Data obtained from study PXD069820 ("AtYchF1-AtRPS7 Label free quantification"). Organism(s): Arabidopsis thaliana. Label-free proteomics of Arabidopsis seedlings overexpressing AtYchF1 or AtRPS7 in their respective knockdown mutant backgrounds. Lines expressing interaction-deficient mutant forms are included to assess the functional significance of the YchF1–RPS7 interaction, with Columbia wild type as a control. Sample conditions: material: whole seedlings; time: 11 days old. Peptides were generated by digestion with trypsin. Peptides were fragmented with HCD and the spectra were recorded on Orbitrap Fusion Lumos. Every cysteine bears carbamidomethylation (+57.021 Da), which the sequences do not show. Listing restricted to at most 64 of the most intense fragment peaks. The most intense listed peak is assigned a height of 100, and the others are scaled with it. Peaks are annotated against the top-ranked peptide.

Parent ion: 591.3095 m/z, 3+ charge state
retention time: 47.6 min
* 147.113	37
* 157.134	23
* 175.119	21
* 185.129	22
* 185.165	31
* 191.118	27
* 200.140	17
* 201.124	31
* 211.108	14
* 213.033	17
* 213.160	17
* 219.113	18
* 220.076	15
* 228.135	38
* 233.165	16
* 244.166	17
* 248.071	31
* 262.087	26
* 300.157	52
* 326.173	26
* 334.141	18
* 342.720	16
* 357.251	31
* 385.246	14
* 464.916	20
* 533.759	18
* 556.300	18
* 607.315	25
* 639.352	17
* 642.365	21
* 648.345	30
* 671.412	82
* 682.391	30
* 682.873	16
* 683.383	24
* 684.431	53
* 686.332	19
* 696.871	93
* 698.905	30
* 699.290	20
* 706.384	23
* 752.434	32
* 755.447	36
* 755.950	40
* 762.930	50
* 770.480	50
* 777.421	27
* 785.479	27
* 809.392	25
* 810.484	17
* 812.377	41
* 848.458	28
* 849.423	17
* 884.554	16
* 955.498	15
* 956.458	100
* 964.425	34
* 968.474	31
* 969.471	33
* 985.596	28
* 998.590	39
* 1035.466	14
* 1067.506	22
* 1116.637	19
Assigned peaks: {"147.113": "y1", "684.431": "y6", "342.720": "y6^2+", "785.479": "y7", "884.554": "y8", "985.596": "y9", "1116.637": "y10", "762.930": "y14^2+", "248.071": "b2", "220.076": "a2"}
Interpretation: SCGLTHMTVTPLDLVK
Probability correct: 90%
Mods: only the fixed ones; Molecular formula: C76H130N20O24S2; Monoisotopic mass: 1770.9008 Da; Precursor error: +3.3 ppm; Explained intensity: 16%; Bond coverage: 7 of 15; Protein: Mitochondrial phosphate carrier protein 3, mitochondrial (MPT3, Q9FMU6); Residues: 88-103; Organism: Arabidopsis thaliana; Residues whose order the peaks leave open: S1-C2, G3-H6, P11-V15